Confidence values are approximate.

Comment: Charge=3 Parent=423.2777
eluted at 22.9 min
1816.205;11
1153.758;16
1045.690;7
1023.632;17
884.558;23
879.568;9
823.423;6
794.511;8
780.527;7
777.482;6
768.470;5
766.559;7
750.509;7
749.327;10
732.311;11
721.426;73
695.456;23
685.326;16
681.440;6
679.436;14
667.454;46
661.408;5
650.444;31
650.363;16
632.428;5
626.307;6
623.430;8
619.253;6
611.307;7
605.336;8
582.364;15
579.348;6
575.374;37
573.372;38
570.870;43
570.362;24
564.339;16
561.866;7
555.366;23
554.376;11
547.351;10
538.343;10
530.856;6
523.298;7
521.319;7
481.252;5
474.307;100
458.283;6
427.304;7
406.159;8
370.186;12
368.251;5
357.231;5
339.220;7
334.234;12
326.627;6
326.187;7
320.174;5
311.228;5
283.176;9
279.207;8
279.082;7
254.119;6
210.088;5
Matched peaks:
474.307,y4+
573.372,y5+
884.558,y8+
570.362,y10++
582.364,b5+
695.456,b6+
794.511,b7+
547.351,b10++
555.366,y5-H2O+
1023.632,y9-NH3+
283.176,b5-NH3++
339.220,b6-H2O++
538.343,b10-H2O++
554.376,a5+
667.454,a6+
Assignment: KVRPTIVLVSR
Conf.: almost certain
Competing matches: none found
Chemical formula: C57H106N18O14 | Calculated mass: 1266.8136 Da | Error: -1.8 ppm | Taxon: Flavobacterium johnsoniae

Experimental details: Sampled organism(s): Flavobacterium johnsoniae. The proteins were cleaved with trypsin. For these measurements the instrument was timsTOF Pro.